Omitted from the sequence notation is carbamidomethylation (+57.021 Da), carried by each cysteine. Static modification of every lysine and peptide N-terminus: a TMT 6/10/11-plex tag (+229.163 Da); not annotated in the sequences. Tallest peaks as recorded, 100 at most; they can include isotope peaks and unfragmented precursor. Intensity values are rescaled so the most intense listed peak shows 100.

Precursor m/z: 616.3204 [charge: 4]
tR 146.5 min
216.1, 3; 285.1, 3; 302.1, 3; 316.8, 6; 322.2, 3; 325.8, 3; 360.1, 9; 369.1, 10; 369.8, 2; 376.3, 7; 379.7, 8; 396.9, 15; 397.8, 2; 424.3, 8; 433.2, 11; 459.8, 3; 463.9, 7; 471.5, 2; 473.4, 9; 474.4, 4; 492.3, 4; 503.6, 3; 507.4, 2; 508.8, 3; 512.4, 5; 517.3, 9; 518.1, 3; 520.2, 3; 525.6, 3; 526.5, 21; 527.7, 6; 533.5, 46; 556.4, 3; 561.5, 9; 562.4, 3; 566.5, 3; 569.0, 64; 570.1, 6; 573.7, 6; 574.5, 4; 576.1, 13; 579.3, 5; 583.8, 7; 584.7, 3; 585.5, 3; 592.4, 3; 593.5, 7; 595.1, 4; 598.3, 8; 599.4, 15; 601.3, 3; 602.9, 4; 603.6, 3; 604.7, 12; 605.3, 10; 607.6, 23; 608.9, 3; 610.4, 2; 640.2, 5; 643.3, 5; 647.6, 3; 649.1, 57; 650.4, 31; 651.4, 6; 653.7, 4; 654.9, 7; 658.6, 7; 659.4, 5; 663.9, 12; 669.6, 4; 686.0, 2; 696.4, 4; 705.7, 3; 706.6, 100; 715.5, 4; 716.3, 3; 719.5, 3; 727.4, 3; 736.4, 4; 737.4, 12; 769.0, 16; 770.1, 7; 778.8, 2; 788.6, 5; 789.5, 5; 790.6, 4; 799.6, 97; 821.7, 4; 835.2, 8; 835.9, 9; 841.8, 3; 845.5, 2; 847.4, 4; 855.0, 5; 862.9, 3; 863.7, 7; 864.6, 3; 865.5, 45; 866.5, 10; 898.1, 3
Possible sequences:
  VYSASQWDCPLGLIPHPHR: 99%
Modified residues: only the fixed ones | Molecular formula: C109[13C]4H169N30[15N]O29S | Mass error: -0.1 ppm | Explained intensity: 59% | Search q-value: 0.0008 | Residues the ladder does not order: V1-Y2, P10-L11, G12-I14, P15-R19
Fragment assignments:
ion	m/z
y11(3+) or b6(2+)	433.2
b2	492.3
b7(2+)	526.5
y13(3+)	533.5
b3-H2O	561.5
b3-H2O 13C	562.4
y10(2+)	569.0
y14(3+)	576.1
b3	579.3
y15(3+)	605.3
y5	643.3
y11(2+)	649.1
b4	650.4
b4 13C	651.4
b9(2+)	663.9
y12(2+)	706.6
b5	737.4
b11(2+)	769.0
y13(2+)	799.6
b6	865.5
b6 13C	866.5

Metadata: Material from Homo sapiens was analysed. Recorded for this sample: run type: fraction series; strain: Jurkat; material: cells; health: T-cell acute lymphoblastic leukemia cell line; time: 4 hours; tmt channels: vehicle (DMSO) x3, ALV1 1 µM, ALV2 1 µM; fraction: 22. The enzyme used for digestion was trypsin. Data were collected with CID fragmentation on Orbitrap Fusion Lumos. Fragment m/z values are accurate only to about 0.5.